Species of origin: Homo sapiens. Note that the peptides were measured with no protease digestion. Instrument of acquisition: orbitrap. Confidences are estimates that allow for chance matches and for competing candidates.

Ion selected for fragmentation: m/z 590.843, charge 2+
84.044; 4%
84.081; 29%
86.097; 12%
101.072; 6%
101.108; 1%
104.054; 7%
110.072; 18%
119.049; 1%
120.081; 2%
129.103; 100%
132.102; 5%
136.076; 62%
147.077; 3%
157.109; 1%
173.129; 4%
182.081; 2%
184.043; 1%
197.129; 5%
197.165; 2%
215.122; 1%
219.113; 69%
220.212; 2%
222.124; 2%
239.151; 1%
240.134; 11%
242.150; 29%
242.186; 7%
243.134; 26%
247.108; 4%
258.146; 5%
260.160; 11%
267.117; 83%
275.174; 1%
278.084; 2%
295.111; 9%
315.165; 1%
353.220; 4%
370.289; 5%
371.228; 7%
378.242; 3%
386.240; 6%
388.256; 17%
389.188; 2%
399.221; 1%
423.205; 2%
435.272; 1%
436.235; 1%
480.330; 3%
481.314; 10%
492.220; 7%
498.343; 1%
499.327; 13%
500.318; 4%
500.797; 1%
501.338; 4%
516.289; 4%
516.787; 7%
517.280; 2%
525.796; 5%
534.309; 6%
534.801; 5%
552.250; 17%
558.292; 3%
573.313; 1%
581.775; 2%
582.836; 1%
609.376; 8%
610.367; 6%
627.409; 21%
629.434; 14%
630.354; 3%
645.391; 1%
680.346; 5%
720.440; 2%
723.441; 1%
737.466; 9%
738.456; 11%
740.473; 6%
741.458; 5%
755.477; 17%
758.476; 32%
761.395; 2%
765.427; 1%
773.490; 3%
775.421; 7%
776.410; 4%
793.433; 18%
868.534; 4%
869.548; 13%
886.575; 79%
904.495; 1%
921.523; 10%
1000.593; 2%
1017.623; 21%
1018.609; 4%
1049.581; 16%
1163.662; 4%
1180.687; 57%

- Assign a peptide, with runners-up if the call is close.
  YMKEKLKQL
Conf.: 99%
Competing matches: none close

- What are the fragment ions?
  84.044 E-H2O immonium; 84.081 K-NH3 immonium; 86.097 L/I immonium; 101.072 Q immonium; 101.108 K immonium; 104.054 M immonium; 132.102 y1; 136.076 Y immonium; 240.134 int KE-H2O; 242.150 y2-H2O; 242.186 int KL; 243.134 y2-NH3; 258.146 int KE; 260.160 y2; 267.117 a2; 295.111 b2; 371.228 y3-NH3; 386.240 int KEK; 388.256 y3; 389.188 int MKE; 423.205 b3; 435.272 y7-NH3++; 498.343 int KLKQ; 499.327 int KEKL; 500.797 y8-NH3++; 501.338 y4; 516.289 b8-H2O++; 516.787 b8-NH3++; 517.280 int MKEK; 552.250 b4; 629.434 y5; 680.346 b5; 740.473 y6-H2O; 741.458 y6-NH3; 758.476 y6; 775.421 b6-H2O; 776.410 b6-NH3; 793.433 b6; 869.548 y7-NH3; 886.575 y7; 904.495 b7-NH3; 921.523 b7; 1000.593 y8-NH3; 1017.623 y8; 1049.581 b8

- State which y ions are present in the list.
  y1, y2, y3, y4, y5, y6, y7 and y8.

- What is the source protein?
  General vesicular transport factor p115 (USO1, O60763), residues 559 to 567.